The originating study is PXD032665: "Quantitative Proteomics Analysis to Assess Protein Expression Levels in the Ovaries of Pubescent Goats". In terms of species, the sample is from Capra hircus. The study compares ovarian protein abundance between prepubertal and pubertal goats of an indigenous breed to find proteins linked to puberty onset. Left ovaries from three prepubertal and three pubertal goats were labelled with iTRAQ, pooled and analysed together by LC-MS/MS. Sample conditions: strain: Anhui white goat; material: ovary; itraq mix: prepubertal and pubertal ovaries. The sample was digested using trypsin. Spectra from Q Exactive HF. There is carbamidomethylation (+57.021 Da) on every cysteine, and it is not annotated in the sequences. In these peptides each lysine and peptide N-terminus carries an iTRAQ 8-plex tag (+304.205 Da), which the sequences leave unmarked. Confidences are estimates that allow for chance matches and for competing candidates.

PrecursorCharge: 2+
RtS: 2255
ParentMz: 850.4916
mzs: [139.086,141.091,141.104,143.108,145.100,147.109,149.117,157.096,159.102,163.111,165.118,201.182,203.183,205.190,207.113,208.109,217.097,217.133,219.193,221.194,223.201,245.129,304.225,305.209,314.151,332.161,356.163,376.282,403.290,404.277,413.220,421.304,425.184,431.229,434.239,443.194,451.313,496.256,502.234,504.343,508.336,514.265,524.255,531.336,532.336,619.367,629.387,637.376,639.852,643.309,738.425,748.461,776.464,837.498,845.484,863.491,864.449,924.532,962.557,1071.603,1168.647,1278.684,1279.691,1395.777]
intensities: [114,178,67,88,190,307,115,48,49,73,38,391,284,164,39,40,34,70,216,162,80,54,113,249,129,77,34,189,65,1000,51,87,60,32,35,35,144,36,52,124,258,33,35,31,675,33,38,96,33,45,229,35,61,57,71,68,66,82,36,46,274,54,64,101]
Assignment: VQPFSVTEGK (prob. 99%)
Formula: C63[13C]14H126N18[15N]2O22
Calculated mass: 1698.9766 Da
Intensity explained: 55%
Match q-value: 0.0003
From protein: Lysosome-associated membrane glycoprotein 2 (LAMP2, A0A452EDI0)
Location: 436-445
Organism: Capra hircus
Neutral mass: 1698.969 Da
Peak identities:
- int PF-CO, 217.133
- int PF, 245.129
- intact tag, 305.209
- int PFS-H2O, 314.151
- int PFS, 332.161
- a1, 376.282
- b1, 404.277
- int PFSV, 431.229
- y1, 451.313
- a2, 504.343
- y2, 508.336
- b2, 532.336
- y3-H2O, 619.367
- b3, 629.387
- y3, 637.376
- y9-H2O²⁺, 639.852
- y4, 738.425
- a4, 748.461
- b4, 776.464
- y5, 837.498
- b5-H2O, 845.484
- b5, 863.491
- y6, 924.532
- b6, 962.557
- y7, 1071.603
- y8, 1168.647
- y9-H2O, 1278.684
- y9-NH3, 1279.691